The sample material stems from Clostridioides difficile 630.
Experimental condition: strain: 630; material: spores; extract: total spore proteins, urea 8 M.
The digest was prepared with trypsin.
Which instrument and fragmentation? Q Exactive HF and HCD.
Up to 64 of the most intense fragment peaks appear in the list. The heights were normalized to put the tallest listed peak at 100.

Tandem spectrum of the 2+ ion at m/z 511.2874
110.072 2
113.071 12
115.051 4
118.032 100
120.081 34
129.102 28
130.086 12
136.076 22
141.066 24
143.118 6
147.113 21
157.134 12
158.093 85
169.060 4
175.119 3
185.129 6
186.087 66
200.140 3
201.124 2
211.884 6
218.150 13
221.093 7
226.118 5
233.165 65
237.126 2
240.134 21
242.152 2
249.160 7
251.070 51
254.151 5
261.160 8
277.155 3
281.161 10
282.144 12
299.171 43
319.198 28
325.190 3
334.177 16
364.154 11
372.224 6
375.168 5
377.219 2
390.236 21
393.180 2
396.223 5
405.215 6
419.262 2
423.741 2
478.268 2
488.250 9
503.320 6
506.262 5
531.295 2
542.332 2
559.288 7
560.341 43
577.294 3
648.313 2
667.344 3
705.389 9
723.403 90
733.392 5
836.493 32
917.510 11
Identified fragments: y1 +K at 147.113, y2 +A at 218.150, y3 +T at 319.198, y4 +A at 390.236, y5 +I at 503.320, y6 +G at 560.341, y7 +Y at 723.403, y8 +I at 836.493, b2 +NA at 186.087, b3 +I at 299.171, y1-H2O at 129.102, y1-NH3 at 130.086, y2-H2O at 200.140, y2-NH3 at 201.124, y4-H2O at 372.224, y6-H2O at 542.332, y7-H2O at 705.389, b2-NH3 at 169.060, b3-H2O at 281.161, b3-NH3 at 282.144, a2 at 158.093, internal-AI-CO at 157.134, internal-AI at 185.129, internal-YG at 221.093, internal-GIA at 242.152, internal-IY-CO at 249.160, internal-IY at 277.155, internal-IYG at 334.177, internal-AIYG at 405.215, Imm-Y at 136.076
Possible identities:
1) NAIYGIATAK: 99%
Elemental formula: C46H76N12O14
Calculated monoisotopic mass: 1020.5604 Da
Matched intensity: 59%
Bond coverage: 8 of 9
Protein: Glycine reductase complex component C subunit alpha (Protein PC alpha) (grdD, Q185M1)
Observed mass: 1020.560 Da
Order not fixed by the main ion series: N1-A2